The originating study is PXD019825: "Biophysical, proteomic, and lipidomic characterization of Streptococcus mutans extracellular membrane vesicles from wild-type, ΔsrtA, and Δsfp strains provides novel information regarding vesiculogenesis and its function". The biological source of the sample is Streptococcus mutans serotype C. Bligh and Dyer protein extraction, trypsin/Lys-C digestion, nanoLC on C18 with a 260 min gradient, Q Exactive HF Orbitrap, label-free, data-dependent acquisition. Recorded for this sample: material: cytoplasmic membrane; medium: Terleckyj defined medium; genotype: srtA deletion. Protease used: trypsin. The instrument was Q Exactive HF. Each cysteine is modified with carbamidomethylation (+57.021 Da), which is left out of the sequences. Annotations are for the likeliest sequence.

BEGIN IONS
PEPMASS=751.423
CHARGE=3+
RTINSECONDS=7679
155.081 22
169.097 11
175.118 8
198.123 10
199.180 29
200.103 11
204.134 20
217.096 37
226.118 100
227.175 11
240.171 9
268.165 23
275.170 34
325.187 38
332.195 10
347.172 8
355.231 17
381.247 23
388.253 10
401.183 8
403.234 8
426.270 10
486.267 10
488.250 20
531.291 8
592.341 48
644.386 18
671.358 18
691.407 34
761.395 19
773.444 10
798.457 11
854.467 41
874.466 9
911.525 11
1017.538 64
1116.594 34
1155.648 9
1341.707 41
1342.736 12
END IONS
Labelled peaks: 204.134 (y(2)+); 275.170 (y(3)+); 388.253 (y(4)+); 268.165 (y(5)++); 592.341 (y(6)+); 691.407 (y(7)+); 854.467 (y(8)+); 1017.538 (y(9)+); 1116.594 (y(10)+); 1341.707 (y(12)+); 671.358 (y(12)++); 227.175 (b(2)+); 355.231 (b(3)+); 426.270 (b(4)+); 644.386 (b(6)+); 798.457 (b(8)+); 911.525 (b(9)+); 199.180 (a(2)+); 155.081 (int(PG)); 169.097 (int(AP)); 198.123 (int(PQ-CO)); 200.103 (int(QA)); 226.118 (int(PQ)); 325.187 (int(PQV)); 332.195 (int(FLA)); 347.172 (int(QAF)); 488.250 (int(PQVY))
Best match: LIQAFAPGIPQVYYVGFLAGK
Assignment confidence: 99%
Theoretical neutral mass: 2251.2405 Da
Protein: Sucrose phosphorylase (gtfA, P10249)